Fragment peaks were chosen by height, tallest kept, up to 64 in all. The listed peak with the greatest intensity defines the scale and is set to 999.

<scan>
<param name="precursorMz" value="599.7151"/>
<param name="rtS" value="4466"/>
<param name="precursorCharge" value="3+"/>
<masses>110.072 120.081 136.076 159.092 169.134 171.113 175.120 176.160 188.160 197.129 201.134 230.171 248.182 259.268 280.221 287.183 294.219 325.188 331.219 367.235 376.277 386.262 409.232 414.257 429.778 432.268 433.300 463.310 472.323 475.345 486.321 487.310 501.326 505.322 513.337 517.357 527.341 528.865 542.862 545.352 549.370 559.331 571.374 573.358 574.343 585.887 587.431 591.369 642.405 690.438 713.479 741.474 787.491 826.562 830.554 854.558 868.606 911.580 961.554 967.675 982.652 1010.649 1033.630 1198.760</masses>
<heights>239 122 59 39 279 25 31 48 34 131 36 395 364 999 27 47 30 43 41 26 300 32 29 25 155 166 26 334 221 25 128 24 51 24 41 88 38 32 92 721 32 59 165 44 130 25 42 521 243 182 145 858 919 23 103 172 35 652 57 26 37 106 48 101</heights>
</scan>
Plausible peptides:
#1 (+229.16)-TTLPVIGVPVQSK(+229.16) - 99%
Molecular formula: C77[13C]8H147N17[15N]2O22
Share of listed intensity explained: 65%
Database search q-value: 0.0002
From protein: N5-carboxyaminoimidazole ribonucleotide mutase (purE, P12044)
Residues: 79-91
Organism: Bacillus subtilis
Stretches of unproven order: none
Assigned peaks: int PV-CO (169.134), int IG (171.113), int PV (197.129), cleaved tag (230.171), y3-H2O²⁺ (287.183), int PVQ (325.188), b1 (331.219), int PVIG (367.235), y1 (376.277), b2-H2O (414.257), b2 (432.268), y2 (463.310), a3 (517.357), b3-H2O (527.341), b3 (545.352), y3-H2O (573.358), y3-NH3 (574.343), y3 (591.369), b4 (642.405), y4 (690.438), a5 (713.479), b5 (741.474), y5 (787.491), a6 (826.562), b6 (854.558), b7 (911.580), a8 (982.652), b8 (1010.649)

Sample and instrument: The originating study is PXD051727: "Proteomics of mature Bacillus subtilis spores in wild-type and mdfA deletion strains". The sample derives from Bacillus subtilis PY79. Sample details: strain: PY79; material: mature spores; extract: high pH reversed-phase peptide fraction; fraction: 7. Digestion of the proteins employed trypsin. Instrument: Orbitrap Fusion.